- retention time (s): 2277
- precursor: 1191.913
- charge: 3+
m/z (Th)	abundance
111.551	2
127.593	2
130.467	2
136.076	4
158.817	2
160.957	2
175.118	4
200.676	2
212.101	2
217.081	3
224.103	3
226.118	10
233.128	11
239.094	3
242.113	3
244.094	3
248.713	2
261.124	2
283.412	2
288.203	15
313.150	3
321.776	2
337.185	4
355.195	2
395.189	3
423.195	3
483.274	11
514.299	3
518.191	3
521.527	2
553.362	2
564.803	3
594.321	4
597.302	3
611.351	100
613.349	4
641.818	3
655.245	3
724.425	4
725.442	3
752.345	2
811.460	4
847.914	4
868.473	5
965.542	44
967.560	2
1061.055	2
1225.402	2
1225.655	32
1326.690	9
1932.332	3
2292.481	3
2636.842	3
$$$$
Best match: [Gln->pyro-Glu]-QLSTPQSQKQTLQNEYSSTDTPYPGSLPPELR [0.90]
Mods: cyclisation to pyroglutamate on the N-terminus; Chemical formula: C155H241N41O56; Theoretical neutral mass: 3572.7271 Da; Share of listed intensity explained: 81%; Backbone bonds with an ion: 12 of 31; Precursor neutral mass: 3572.717 Da
Annotation: y1 +R 175.118, y2 +L 288.203, y4 +PE 514.299, y5 +P 611.351, y6 +L 724.425, y7 +S 811.460, y8 +G 868.473, y9 +P 965.542, y9(2+) 483.274, y10(2+) +Y 564.803, y11 +P 1225.655, y12 +T 1326.690, b15(2+) 847.914, y5-NH3 594.321, b4-H2O 395.189, b11-NH3(2+) 597.302, internal-TD 217.081, internal-PGS-H2O 224.103, internal-PQ 226.118, internal-PY-CO 233.128, internal-PGS 242.113, internal-PY 261.124, internal-PQS 313.150, internal-PGSL 355.195, immonium Y 136.076

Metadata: organism=Homo sapiens. Recorded for this sample: material: ejaculated spermatozoa. Digestion enzyme: trypsin. Dissociation method: HCD.